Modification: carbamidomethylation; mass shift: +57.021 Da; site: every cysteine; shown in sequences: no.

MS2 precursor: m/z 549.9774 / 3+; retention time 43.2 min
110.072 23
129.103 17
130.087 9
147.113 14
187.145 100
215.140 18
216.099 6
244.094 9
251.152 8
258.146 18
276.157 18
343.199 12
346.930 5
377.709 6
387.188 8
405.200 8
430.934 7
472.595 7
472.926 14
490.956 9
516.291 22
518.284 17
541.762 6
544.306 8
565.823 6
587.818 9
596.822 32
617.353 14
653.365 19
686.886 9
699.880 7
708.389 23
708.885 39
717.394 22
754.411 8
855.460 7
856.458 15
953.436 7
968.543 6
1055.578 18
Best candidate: TLQLHSLTHVIEEK
Conf.: 99%
Modifications: none
Taxon: Homo sapiens
Observed mass: 1646.910 Da
Stretches of unproven order: T1-L2
Peak labels:
- 110.072: immonium H
- 129.103: y1-H2O
- 130.087: y1-NH3
- 147.113: y1
- 187.145: a2
- 215.140: b2
- 251.152: internal-LH
- 258.146: y2-H2O
- 276.157: y2
- 343.199: b3
- 377.709: y6^2
- 387.188: y3-H2O
- 405.200: y3
- 516.291: b9^2
- 518.284: y4
- 544.306: precursor-NH3^3
- 565.823: b10^2
- 587.818: y10-H2O^2
- 596.822: y10^2
- 617.353: y5
- 653.365: y11^2
- 686.886: b12^2
- 708.389: y12-H2O^2
- 708.885: y12-NH3^2
- 717.394: y12^2
- 754.411: y6
- 855.460: y7
- 968.543: y8
- 1055.578: y9

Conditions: Organism of origin: Homo sapiens. Peptide fragmentation: HCD.